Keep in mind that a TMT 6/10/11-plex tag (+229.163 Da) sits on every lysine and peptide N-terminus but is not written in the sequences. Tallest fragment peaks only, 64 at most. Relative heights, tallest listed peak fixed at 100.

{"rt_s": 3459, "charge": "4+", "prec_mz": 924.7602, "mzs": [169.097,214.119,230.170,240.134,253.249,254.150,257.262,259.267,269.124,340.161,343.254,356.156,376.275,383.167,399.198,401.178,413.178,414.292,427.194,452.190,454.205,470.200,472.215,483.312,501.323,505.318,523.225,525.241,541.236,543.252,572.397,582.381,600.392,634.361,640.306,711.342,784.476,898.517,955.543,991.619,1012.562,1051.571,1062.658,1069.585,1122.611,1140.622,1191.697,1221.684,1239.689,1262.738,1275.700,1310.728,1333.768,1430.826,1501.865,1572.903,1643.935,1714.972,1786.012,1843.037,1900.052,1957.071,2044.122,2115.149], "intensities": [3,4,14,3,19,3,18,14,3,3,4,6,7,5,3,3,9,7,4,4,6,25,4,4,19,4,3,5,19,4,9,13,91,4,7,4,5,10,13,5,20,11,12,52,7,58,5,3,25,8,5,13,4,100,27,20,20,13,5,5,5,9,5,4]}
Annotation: 376.275 = y1 +K, 505.318 = y2 +E, 634.361 = y3 +E, 991.619 = y4 +K, 1062.658 = y5 +A, 1191.697 = y6 +E, 1262.738 = y7 +A, 1333.768 = y8 +A, 1430.826 = y9 +P, 1501.865 = y10 +A, 1572.903 = y11 +A, 1643.935 = y12 +A, 1714.972 = y13 +A, 1786.012 = y14 +A, 1843.037 = y15 +G, 1900.052 = y16 +G, 1957.071 = y17 +G, 2044.122 = y18 +S, 2115.149 = y19 +A, 343.254 = b1 +L, 414.292 = b2 +A, 501.323 = b3 +S, 600.392 = b4 +V, 784.476 = b6 +PS, 898.517 = b8 +GG, 955.543 = b9 +G, 1012.562 = b10 +G, 1069.585 = b11 +G, 1140.622 = b12 +A, 1239.689 = b13 +V, 1310.728 = b14 +A, 483.312 = b3-H2O, 582.381 = b4-H2O, 1051.571 = b11-H2O, 1122.611 = b12-H2O, 1221.684 = b13-H2O, 572.397 = a4, 169.097 = internal-AP, 214.119 = internal-AAA, 240.134 = internal-AAP, 356.156 = internal-PSGGG, 413.178 = internal-PSGGGG, 230.170 = whole tag
ID: LASVPSGGGGGAVALSAASGGGAAAAAPAAEAKEEK
Estimated probability: 0.99
Molecular formula: C150[13C]12H270N41[15N]3O53
Calculated mass: 3695.0099 Da
Error: +0.5 ppm
Backbone bonds with an ion: 31 of 35
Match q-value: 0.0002
Taxon: Pisum sativum
Observed mass: 3695.012 Da

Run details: The sample was obtained from Lathyrus oleraceus subsp. oleraceus. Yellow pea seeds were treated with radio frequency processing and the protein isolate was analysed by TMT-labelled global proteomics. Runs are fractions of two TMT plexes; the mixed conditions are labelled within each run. Recorded for this sample: material: seed protein isolate. Proteins were digested with trypsin. Run on Q Exactive.